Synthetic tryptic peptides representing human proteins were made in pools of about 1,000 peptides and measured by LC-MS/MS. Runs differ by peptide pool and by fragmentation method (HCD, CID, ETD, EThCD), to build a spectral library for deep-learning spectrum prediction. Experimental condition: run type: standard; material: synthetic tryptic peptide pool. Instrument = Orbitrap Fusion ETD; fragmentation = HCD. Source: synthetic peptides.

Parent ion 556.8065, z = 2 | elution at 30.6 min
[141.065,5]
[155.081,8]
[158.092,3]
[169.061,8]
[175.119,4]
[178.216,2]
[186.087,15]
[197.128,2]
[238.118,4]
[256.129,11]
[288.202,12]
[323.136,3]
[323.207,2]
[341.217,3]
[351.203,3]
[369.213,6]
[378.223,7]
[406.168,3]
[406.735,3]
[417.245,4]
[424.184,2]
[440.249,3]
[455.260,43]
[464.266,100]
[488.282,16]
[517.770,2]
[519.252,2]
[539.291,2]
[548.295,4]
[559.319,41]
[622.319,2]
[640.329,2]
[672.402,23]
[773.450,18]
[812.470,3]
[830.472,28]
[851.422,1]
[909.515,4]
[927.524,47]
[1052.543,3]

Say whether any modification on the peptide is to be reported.
Modifications to report: none.

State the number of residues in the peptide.
The peptide is 11 residues long.

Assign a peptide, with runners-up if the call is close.
ANPGTLAAEIR
Confidence: 0.99

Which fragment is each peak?
y9^2 464.266, y9 927.524, y9-H2O^2 455.260, y5 559.319, y8 830.472, y6 672.402, y7 773.450, y4 488.282, b2 186.087, y2 288.202, internal PGT 256.129, internal PG 155.081, b2-NH3 169.061, y7-H2O^2 378.223, internal PGTL 369.213, y9-H2O 909.515, internal PGT-H2O 238.118, prec-NH3^2 548.295, y3 417.245, y1 175.119, internal PGTLA 440.249, b4-NH3 323.136, a2 158.092, y8-H2O^2 406.735, b5-NH3 424.184

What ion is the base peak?
Peak m/z 464.266 -> y9^2: the last 9 residues (PGTLAAEIR), charge 2+.

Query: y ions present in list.
y1, y2, y3, y4, y5, y6, y7, y8 and y9.